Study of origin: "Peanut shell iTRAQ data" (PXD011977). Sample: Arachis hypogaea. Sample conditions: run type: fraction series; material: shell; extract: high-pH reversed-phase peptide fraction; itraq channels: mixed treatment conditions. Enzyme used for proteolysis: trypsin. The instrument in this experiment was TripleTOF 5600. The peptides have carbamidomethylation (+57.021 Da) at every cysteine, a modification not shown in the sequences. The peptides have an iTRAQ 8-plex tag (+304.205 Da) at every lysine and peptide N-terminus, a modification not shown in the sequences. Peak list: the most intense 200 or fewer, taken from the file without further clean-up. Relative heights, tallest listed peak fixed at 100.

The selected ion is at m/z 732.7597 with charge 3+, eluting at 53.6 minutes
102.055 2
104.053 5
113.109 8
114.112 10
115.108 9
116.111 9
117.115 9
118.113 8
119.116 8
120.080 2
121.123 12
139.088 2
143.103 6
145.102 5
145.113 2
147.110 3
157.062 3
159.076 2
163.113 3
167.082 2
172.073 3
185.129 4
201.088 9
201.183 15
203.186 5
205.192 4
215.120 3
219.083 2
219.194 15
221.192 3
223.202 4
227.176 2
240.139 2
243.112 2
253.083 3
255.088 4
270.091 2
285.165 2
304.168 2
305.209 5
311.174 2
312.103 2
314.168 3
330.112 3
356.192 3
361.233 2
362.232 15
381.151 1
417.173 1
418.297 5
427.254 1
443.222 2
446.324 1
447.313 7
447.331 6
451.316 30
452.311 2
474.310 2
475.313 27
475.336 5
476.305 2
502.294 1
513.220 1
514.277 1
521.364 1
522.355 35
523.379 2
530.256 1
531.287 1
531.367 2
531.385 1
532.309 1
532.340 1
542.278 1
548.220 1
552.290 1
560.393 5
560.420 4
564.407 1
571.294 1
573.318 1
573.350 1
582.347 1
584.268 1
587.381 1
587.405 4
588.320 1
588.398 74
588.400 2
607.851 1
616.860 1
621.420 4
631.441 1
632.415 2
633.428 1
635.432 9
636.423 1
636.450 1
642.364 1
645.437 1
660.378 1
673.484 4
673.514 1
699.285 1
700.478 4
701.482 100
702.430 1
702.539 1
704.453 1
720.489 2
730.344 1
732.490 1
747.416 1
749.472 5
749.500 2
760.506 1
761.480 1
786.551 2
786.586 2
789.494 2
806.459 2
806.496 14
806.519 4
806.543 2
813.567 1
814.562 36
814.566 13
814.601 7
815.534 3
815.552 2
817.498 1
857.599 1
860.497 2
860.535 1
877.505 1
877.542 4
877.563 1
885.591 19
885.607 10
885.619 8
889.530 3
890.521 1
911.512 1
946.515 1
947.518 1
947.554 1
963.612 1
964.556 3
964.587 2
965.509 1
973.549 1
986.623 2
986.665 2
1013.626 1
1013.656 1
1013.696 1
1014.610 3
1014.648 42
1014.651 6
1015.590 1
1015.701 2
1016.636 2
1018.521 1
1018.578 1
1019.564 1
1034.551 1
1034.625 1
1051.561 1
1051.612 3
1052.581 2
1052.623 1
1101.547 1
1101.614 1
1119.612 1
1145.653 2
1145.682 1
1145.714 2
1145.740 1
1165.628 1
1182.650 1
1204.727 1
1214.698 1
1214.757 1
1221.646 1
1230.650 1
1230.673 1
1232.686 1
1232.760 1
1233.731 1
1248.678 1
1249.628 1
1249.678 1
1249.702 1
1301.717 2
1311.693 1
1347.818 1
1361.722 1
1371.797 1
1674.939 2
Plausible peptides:
1. GLLLLAEMSSAGNLAK	confident, 99%
Monoisotopic mass: 2195.2809 Da | Intensity explained: 45% | Backbone bonds with an ion: 15 of 15 | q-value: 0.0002 | Neutral mass: 2195.257 Da
Fragment ions:
102.06	immonium E
104.05	immonium M
113.11	reporter ion
114.11	reporter ion
115.11	reporter ion
116.11	reporter ion
117.12	reporter ion
118.11	reporter ion
119.12	reporter ion
159.08	int SA
185.13	int LA
201.09	int AE
227.18	int LL
305.21	intact tag
314.17	int LAE
356.19	int AGNL
362.23	b1
427.25	int LLAE
447.33	a2
451.32	y1
475.31	b2
522.36	y2
588.40	b3
635.43	y3
673.48	a4
701.48	b4
749.47	y4
806.50	y5
814.57	b5
860.50	y6-NH3
877.54	y6
885.61	b6
947.55	y7-NH3
964.59	y7
1014.65	b7
1051.61	y8
1052.62	y8 iso1
1145.68	b8
1165.63	y9-NH3
1182.65	y9
1214.70	b9-H2O
1301.72	b10-H2O
1311.69	y10
1674.94	b14
Likely interfering peptide: LITAGEETELLVGLK [z=3] - y3 621.42, y4 720.49, b6 889.53, b8 1119.61